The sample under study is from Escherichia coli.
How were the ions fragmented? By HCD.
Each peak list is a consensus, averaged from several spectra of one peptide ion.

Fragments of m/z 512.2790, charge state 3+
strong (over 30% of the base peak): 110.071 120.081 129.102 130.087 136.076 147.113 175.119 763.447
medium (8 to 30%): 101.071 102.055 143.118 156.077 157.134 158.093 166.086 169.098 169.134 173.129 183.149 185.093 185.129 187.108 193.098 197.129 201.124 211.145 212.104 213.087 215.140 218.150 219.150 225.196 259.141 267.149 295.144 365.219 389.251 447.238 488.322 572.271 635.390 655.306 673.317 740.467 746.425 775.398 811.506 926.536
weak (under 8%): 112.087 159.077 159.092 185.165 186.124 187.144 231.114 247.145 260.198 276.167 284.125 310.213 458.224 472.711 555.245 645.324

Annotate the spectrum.
175.12 → y1 +R
276.17 → y2 +T
389.25 → y3 +L
488.32 → y4 +V
635.39 → y5 +F
763.45 → y6 +Q
458.22 → b4
572.27 → b5 +N
673.32 → b6 +T
158.09 → y1-NH3
259.14 → y2-NH3
186.12 → y3-H2O 2+
746.43 → y6-NH3
645.32 → y11-H2O 2+
211.15 → b2-NH3
555.25 → b5-NH3
655.31 → b6-H2O
101.07 → Imm-Q
112.09 → Imm-R-NH3
120.08 → Imm-F

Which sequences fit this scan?
#1 KVDDNTVQFVLTR: firm, 99%

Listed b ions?
b4, b5 and b6.

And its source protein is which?
Dipeptide-binding protein (dppA, P23847), residues 157 to 169.

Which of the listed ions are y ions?
y1, y2, y3, y4, y5 and y6.

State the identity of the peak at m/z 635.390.
Assignment for m/z 635.390: y5, i.e. the last 5 residues (FVLTR), charge 1+.